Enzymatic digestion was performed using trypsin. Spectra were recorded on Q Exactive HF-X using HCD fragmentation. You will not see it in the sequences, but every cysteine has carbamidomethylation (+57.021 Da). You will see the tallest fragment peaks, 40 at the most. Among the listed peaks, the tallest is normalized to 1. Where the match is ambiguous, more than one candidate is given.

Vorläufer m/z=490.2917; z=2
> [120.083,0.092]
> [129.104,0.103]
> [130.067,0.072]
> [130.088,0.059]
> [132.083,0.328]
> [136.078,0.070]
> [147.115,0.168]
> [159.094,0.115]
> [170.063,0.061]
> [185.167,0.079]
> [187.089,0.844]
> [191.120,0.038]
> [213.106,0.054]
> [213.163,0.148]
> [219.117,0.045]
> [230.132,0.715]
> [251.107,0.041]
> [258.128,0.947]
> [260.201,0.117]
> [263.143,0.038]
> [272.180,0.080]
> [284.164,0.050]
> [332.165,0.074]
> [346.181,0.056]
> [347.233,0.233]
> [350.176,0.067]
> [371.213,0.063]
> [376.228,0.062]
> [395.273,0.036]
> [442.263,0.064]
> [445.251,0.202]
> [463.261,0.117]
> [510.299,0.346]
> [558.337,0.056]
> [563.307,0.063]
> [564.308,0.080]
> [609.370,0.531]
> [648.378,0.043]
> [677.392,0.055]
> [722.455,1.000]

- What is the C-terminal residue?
  K, lysine.

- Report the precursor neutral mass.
  A neutral mass of 978.569 Da follows from (m/z − 1.00728) × 2.

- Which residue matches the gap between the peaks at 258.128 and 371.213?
  Gap 113.085: leucine or isoleucine (L/I), residue mass 113.084.

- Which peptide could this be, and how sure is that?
  AWIVYSIK - almost certain

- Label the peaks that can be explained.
  147.115  y1
260.201  y2
347.233  y3
510.299  y4
609.370  y5
722.455  y6
258.128  b2
371.213  b3
129.104  y1-18
130.088  y1-17
230.132  a2
185.167  int(IV-28)
213.163  int(IV)
251.107  int(YS)
263.143  int(VY)
332.165  int(VYS-18)
350.176  int(VYS)
376.228  int(IVY)
463.261  int(IVYS)
136.078  Y immonium
159.094  W immonium

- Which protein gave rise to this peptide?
  Uncharacterized protein (BTBSAS_10172, A0A1D2LE98, Brochothrix thermosphacta), residues 243 to 250.

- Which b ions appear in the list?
  b2 and b3.

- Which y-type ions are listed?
  y1, y2, y3, y4, y5 and y6.